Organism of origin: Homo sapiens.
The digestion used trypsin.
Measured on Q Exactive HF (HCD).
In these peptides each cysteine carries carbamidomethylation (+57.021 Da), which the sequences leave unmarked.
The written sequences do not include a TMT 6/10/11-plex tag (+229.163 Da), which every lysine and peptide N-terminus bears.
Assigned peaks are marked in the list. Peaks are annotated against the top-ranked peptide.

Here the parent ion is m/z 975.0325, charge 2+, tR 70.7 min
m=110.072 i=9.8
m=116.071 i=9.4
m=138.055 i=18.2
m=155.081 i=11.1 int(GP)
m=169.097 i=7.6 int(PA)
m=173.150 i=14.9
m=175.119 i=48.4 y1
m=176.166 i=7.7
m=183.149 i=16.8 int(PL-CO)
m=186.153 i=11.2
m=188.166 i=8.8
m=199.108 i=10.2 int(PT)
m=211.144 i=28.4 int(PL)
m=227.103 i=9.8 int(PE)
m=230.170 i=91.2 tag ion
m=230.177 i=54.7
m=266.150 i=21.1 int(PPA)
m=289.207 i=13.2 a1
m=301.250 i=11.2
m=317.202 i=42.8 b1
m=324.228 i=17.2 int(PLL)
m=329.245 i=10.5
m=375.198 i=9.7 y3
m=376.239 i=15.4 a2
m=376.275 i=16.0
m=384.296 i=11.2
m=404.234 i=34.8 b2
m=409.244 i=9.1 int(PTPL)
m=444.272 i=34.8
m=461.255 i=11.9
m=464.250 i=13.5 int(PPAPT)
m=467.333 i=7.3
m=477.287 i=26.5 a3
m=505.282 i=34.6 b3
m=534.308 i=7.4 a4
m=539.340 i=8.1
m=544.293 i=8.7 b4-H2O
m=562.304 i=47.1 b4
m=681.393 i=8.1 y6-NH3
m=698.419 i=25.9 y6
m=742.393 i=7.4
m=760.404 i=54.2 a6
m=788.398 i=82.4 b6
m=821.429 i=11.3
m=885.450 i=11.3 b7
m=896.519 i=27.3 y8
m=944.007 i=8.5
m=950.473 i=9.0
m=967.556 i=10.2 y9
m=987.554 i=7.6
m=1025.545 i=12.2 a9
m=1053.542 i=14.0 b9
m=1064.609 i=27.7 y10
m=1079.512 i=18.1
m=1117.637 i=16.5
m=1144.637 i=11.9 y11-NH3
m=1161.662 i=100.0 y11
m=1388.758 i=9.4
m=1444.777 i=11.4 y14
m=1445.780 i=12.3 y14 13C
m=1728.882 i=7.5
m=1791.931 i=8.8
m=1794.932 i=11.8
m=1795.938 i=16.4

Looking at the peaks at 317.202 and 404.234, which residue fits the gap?
It works out to 87.032, which fits serine (S) (residue mass 87.032).

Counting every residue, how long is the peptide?
Length: 17 residues.

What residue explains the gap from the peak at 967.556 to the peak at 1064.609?
The two peaks differ by 97.053; this matches proline (P), residue mass 97.053.

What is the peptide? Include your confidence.
SSTGPEPPAPTPLLAER (confident, 99%)

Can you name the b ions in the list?
b1, b2, b3, b4, b6, b7 and b9.

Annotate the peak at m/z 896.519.
Identity of m/z 896.519: y8 - the last 8 residues (PTPLLAER), charge 1+.

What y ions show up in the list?
y1, y3, y6, y8, y9, y10, y11 and y14.